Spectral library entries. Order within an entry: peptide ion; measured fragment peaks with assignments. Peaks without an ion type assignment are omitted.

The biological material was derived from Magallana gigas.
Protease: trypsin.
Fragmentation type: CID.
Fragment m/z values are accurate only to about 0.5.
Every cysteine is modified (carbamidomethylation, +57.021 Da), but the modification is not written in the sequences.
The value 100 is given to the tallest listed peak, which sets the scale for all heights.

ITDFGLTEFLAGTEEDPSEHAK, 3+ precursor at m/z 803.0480
534.21/2.5 b5
635.88/2.7 y12^2+
647.39/3.3 b6
668.31/7.7 y6
669.38/2.6 y6 isotope
830.50/6.7 y15^2+
877.48/2.4 b8
880.85/16.1 y16^2+
937.61/12.9 y17^2+
966.12/49.7 y18^2+
1039.65/28.8 y19^2+
1097.19/100.0 y20^2+
1142.44/2.1 y10
1147.72/22.7 y21^2+
1199.49/3.6 y11
Match confidence: 99%

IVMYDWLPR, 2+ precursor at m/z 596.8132
185.26/8.8 a2
213.18/16.9 b2
272.28/23.4 y2
344.21/7.4 b3
385.33/11.8 y3
479.27/4.3 a4
489.30/6.5 b4-H2O
490.72/31.4 y7^2+
507.39/20.2 b4
531.28/19.7 y8-H2O^2+
571.36/13.8 y4
622.39/7.1 b5
686.40/23.3 y5
687.41/5.3 y5 isotope
808.28/11.6 b6
849.47/35.1 y6
850.46/11.5 y6 isotope
921.41/32.3 b7
922.45/10.7 b7 isotope
980.46/100.0 y7
981.46/37.3 y7 isotope
1079.50/5.5 y8
Match confidence: 99%

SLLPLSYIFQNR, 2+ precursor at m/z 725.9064
314.29/3.2 b3
417.22/4.3 y3
564.30/11.2 y4
565.35/3.2 y4 isotope
569.52/100.0 y9^2+
611.51/4.7 b6
626.06/27.8 y10^2+
677.46/7.2 y5
717.18/18.3 precursor-H2O^2+
774.47/3.2 b7
840.44/7.0 y6
887.41/7.6 b8
888.54/3.4 b8 isotope
927.48/8.4 y7
928.48/4.2 y7 isotope
1034.48/3.4 b9
1137.56/28.3 y9
1138.61/19.3 y9 isotope
Match confidence: 99%

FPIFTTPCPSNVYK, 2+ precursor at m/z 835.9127
477.29/7.4 a4
588.18/8.5 b5-H2O
689.38/14.6 b6-H2O or y6-H2O
707.33/27.5 y6 or b6
762.49/16.2 y13^2+
826.77/50.6 precursor-H2O^2+
964.40/100.0 y8
965.40/50.7 y8 isotope
1065.36/27.7 y9
1066.44/14.1 y9 isotope
1166.43/31.1 y10
1167.47/23.5 y10 isotope
1313.53/26.4 y11
1314.53/20.2 y11 isotope
1361.57/7.5 b12
Match confidence: 99%